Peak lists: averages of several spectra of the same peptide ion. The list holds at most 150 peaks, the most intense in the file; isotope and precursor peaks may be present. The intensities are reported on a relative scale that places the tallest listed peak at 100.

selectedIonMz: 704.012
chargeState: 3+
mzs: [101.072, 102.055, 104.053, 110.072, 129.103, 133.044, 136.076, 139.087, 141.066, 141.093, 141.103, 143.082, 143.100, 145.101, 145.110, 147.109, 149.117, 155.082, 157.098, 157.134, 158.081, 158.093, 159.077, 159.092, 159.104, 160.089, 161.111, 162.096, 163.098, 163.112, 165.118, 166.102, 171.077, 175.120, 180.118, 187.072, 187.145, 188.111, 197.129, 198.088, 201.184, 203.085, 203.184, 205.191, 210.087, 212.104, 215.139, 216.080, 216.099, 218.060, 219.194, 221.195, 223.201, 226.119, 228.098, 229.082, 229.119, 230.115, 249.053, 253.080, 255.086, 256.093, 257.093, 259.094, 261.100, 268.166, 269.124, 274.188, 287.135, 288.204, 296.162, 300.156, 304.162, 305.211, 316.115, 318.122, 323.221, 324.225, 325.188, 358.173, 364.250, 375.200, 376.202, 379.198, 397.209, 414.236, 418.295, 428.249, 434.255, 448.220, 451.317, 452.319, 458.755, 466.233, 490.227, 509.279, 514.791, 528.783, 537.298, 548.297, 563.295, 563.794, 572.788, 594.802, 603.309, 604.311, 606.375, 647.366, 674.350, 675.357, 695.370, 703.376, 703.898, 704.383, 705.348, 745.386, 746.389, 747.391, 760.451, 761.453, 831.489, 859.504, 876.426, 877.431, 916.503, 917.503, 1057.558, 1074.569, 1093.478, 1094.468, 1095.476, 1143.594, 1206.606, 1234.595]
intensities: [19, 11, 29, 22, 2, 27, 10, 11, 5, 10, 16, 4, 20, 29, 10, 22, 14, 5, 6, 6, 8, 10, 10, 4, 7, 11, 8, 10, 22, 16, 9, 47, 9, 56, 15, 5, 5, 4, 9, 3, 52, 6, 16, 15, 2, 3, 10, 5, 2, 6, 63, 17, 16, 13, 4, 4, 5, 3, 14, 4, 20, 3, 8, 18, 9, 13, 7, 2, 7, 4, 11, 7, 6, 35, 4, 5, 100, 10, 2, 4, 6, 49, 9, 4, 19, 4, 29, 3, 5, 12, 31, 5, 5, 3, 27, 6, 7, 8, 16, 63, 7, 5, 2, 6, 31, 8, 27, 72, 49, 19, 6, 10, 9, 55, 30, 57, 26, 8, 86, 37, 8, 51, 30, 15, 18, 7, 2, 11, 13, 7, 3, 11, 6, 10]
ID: (+304.21)-Q(-17.03)AITSAGTGC(+57.02)MAALDAER
Confidence: secure, 99%
Elemental formula: C79[13C]7H144N25[15N]O31S2
Share of listed intensity explained: 29%
Source protein: Thioredoxin reductase (trxB, P0A9P4)
Location: 295-312
Taxon: Escherichia coli
Peak assignments: immonium E = 102.055, immonium M = 104.053, immonium C(cam) = 133.044, y1-NH3 = 158.093, y1 = 175.120, internal-SAG-H2O = 198.088, internal-AGT-H2O = 212.104, internal-SAG = 216.099, internal-AGT = 230.115, y2-NH3 = 287.135, internal-ALD = 300.156, y2 = 304.162, intact tag = 305.211, internal-DAE = 316.115, y3-NH3 = 358.173, y3 = 375.200, y3 isotope = 376.202, y4 = 490.227, y5 = 603.309, y5 isotope = 604.311, y6 = 674.350, y6 isotope = 675.357, y7 = 745.386, y7 isotope = 746.389, y7 2nd isotope = 747.391, y8 = 876.426, y8 isotope = 877.431, b7 = 916.503, b7 isotope = 917.503, b9-NH3 = 1057.558, b9 = 1074.569, y10 = 1093.478, y10 isotope = 1094.468, y10 2nd isotope = 1095.476, a10 = 1206.606, b10 = 1234.595

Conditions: Taxonomy: Escherichia coli. Frag. method: HCD.